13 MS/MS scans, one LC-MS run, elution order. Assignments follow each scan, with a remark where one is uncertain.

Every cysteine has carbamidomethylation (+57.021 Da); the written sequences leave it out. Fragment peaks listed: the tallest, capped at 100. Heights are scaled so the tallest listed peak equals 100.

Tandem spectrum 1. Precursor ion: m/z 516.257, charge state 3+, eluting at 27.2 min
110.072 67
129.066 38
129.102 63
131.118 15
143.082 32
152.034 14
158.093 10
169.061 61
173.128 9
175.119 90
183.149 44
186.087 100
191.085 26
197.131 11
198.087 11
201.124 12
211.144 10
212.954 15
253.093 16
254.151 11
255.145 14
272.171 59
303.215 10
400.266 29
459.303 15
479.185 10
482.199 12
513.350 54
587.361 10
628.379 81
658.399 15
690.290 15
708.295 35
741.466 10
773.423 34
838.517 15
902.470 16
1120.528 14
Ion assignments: no ion series assigned
Suggested sequence: not identified
Seems to contain ions of: PEHDASAPIDIKPR/3 at m/z 515.94, with y1 (175.119); y2 (272.171); y3 (400.266); b4 (479.185); y4 (513.350); y5 (628.379); b7 (708.295); y6 (741.466); y7 (838.517)

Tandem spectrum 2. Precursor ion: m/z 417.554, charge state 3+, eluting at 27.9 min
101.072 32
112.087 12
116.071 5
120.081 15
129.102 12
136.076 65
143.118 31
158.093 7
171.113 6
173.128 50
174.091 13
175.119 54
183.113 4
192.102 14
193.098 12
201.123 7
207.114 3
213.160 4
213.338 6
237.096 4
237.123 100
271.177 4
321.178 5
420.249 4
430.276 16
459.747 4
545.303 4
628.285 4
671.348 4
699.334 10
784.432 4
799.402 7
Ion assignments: no ion series assigned
Suggested sequence: unidentified

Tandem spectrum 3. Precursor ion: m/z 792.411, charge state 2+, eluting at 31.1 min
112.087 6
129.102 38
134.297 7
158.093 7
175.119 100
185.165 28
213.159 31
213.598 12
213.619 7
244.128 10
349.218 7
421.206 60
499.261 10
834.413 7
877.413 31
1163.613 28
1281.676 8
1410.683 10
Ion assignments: no ion series assigned
Suggested sequence: none found

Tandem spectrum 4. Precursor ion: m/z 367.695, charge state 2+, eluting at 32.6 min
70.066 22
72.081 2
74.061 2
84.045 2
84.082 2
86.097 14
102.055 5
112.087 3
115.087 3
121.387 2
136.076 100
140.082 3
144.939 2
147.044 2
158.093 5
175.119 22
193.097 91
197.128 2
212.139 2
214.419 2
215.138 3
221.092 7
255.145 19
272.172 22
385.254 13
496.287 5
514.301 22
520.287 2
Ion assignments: no ion series assigned
Suggested sequence: unassigned

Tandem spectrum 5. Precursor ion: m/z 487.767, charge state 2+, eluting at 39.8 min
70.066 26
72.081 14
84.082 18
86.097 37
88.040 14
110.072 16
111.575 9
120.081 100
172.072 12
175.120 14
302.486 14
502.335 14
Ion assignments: immonium L/I (86.097); b2 (172.072); y1 (175.120); y4 (502.335)
Suggested sequence: NGATELLTR
Confidence in the match: medium, 80%
Alternative assignments: -

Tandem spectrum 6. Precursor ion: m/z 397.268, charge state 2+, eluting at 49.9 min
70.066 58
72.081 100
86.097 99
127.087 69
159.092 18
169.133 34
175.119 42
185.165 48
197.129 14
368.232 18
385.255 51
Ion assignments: no ion series assigned
Suggested sequence: unassigned

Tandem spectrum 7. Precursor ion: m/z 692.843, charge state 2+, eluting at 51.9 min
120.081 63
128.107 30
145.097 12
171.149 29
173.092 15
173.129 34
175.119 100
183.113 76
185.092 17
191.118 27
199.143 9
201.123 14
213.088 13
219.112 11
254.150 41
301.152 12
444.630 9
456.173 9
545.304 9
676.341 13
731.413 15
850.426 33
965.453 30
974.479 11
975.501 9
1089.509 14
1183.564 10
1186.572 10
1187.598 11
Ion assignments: no ion series assigned
Suggested sequence: no peptide assigned

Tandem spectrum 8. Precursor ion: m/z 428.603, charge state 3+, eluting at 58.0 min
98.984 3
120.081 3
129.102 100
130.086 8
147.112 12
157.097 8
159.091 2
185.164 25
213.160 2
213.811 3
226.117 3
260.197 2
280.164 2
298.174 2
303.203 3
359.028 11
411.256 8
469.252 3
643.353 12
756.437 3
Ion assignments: no ion series assigned
Suggested sequence: unknown

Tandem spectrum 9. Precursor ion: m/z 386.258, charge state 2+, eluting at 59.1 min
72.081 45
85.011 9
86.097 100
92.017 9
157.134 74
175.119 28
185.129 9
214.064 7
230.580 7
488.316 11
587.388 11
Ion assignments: immonium V (72.081); immonium L/I (86.097); a2 (157.134); y1 (175.119); b2 (185.129); y4 (488.316); y5 (587.388)
Suggested sequence: AIVSLLR
Confidence in the match: very low, 35%
Alternative assignments: ALVSILR (very low, 35%)

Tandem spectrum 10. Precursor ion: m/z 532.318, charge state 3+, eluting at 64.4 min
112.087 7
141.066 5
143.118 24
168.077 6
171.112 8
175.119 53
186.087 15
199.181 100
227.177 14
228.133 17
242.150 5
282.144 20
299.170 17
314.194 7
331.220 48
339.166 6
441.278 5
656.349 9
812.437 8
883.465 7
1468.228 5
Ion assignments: no ion series assigned
Suggested sequence: unidentified

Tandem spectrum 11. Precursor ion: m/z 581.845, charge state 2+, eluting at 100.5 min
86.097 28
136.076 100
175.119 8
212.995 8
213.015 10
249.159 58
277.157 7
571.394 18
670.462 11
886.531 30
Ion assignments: immonium L/I (86.097); immonium Y (136.076); y1 (175.119); a2 (249.159); b2 (277.157); y5 (571.394); y6 (670.462); y8 (886.531)
Suggested sequence: YLTDVVALLR
Confidence in the match: fairly high, 85%
Alternative assignments: -
Residues the ladder does not order: Y1-L2, T3-D4, V6-L9

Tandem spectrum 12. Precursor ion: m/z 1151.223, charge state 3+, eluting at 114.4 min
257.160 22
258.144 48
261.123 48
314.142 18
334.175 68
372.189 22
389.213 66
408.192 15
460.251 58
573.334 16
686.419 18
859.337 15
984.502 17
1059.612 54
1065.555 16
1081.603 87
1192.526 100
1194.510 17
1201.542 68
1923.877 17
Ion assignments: no ion series assigned
Suggested sequence: none found

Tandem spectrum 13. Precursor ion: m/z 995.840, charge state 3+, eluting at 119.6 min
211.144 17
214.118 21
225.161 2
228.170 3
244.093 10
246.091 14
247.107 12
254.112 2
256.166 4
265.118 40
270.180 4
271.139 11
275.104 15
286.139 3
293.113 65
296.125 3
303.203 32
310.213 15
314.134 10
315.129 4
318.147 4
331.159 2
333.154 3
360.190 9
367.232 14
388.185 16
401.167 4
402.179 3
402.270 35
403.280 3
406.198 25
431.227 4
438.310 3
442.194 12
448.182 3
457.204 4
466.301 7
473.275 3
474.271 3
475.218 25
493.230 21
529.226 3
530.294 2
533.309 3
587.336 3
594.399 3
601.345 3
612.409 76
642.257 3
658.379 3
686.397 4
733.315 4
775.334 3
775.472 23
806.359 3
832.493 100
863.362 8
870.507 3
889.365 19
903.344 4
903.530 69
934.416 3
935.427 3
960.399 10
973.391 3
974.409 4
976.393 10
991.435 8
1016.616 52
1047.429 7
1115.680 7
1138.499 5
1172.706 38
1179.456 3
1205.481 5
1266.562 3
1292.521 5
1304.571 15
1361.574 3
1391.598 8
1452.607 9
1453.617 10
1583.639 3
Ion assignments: no ion series assigned
Suggested sequence: unknown

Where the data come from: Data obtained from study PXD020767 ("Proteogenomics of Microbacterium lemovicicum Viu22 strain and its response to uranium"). Derived from Microbacterium sp. LEw-1055. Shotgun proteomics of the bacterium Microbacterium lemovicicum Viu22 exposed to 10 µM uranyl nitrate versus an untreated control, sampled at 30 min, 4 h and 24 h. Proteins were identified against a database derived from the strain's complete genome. Proteins separated by SDS-PAGE, bands sliced and digested with trypsin; peptides analysed by nanoLC-MS/MS on a Q Exactive HF with a 180-min gradient. Proteolysis was carried out with trypsin. The mass spectrometer was Q Exactive HF.